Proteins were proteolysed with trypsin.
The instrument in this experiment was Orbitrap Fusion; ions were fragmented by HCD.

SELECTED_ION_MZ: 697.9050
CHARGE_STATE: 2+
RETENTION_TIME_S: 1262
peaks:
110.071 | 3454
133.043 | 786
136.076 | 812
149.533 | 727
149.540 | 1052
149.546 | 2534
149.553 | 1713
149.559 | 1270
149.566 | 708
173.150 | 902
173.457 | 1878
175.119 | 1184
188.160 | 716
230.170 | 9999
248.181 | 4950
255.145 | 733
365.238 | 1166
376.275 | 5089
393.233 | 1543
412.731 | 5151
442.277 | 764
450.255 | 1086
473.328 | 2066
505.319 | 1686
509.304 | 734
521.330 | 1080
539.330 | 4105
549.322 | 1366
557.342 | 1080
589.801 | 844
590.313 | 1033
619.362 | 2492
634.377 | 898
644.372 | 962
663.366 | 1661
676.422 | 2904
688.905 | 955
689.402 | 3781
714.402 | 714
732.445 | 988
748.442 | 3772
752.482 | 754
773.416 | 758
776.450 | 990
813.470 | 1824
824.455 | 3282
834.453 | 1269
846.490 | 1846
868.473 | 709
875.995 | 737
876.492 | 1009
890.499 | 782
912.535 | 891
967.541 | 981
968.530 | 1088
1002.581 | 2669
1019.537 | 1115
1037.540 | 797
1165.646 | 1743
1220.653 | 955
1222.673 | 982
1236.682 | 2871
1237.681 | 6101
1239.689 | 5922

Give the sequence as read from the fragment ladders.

In neutral form, the 2+ precursor at m/z 697.9050 has a mass of 1393.795 Da.

y ladder as read from the C-terminus, with water plus a proton (19.018) as the base:
y1 376.275: +357.257 = K(+229.16)
y2 505.319: +129.044 = E
y3 619.362: +114.043 = N
y4 732.445: +113.083 = L/I
y5 846.490: +114.045 = N
y ion 1002.581: +156.091 = a gap that could be R, or G + V
Last y -> MH+ (whole peptide): 392.22 = Y with the terminal +229.16

Here is the b series, read from the N-terminus and starting from a proton (1.007):
b1 393.233: +392.226 = Y with the terminal +229.16
b2 450.255: +57.022 = G
b3 549.322: +99.067 = V
b4 663.366: +114.044 = N
b5 776.450: +113.084 = L/I
b6 890.499: +114.049 = N
b7 1019.537: +129.038 = E
Difference between MH+ less water and the last b ion: 357.26 = K(+229.16)

The assignment is [TMT6plex]-YGVNLNEK[TMT6plex], and calculation gives its mass as 1393.797 Da. Telling L from I takes more than these masses.

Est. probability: 99%
Matched peaks:
  136.08 imm Y
  230.17 tag ion
  365.24 a_1+
  376.28 y_1+
  393.23 b_1+
  450.26 b_2+
  505.32 y_2+
  521.33 a_3+
  549.32 b_3+
  619.36 y_3+
  663.37 b_4+
  688.91 precursor-H2O++
  732.45 y_4+
  776.45 b_5+
  846.49 y_5+
  890.50 b_6+
  1002.58 y_7+
  1019.54 b_7+